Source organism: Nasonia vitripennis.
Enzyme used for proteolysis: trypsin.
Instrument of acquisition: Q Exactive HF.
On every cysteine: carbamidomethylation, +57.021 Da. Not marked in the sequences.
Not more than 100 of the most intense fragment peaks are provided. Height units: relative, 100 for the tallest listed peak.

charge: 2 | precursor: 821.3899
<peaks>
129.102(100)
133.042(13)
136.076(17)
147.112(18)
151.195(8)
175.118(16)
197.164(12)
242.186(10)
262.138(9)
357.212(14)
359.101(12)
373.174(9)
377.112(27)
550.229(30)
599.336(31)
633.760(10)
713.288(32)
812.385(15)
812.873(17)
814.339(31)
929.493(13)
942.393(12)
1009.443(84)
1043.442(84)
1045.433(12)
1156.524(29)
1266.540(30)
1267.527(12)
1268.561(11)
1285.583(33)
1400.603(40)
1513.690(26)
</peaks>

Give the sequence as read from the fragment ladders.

In neutral form, the 2+ precursor at m/z 821.3899 has a mass of 1640.765 Da.

Here is the y series, read from the C-terminus and starting from water plus a proton (19.018):
y1 147.112: +128.094 = K
y2 262.138: +115.026 = D
y4 550.229: +288.091 = a gap that fits C(+57.02) + Q (order open)
y5 713.288: +163.059 = Y
y6 814.339: +101.051 = T
y7 942.393: +128.054 = Q
y8 1043.442: +101.049 = T
y9 1156.524: +113.082 = L/I
y10 1285.583: +129.059 = E
y11 1400.603: +115.020 = D
y12 1513.690: +113.087 = L/I
The last y ion falls 128.08 short of MH+, which corresponds to K

Starting from a proton (1.007), the b series reads from the N-terminus:
b2 242.186: +241.179 = a gap that fits K + L/I (order open)
b3 357.212: +115.026 = D
b5 599.336: +242.124 = a gap that fits E + L/I, or K + N (order open)
b ion 929.493: +330.157 = a gap, left open

Sequence with mass gaps: KLDELTQTY{288.091}DK. Read L as L or I.

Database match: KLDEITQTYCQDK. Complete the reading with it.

The gap of 288.091 is C[+57.0215]Q, calculated 288.089.
Peptide mass: 1640.772 Da (calculated).

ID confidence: 99%
Peak annotations: 129.102 y1-H2O+ | 133.042 immonium C(cam) | 136.076 immonium Y | 147.112 y1+ | 242.186 b2+ | 262.138 y2+ | 357.212 b3+ | 373.174 y3-NH3+ | 550.229 y4+ | 599.336 b5+ | 713.288 y5+ | 812.385 parent-H2O++ | 812.873 parent-NH3++ | 814.339 y6+ | 929.493 b8+ | 942.393 y7+ | 1043.442 y8+ | 1156.524 y9+ | 1268.561 y10-NH3+ | 1285.583 y10+ | 1400.603 y11+ | 1513.690 y12+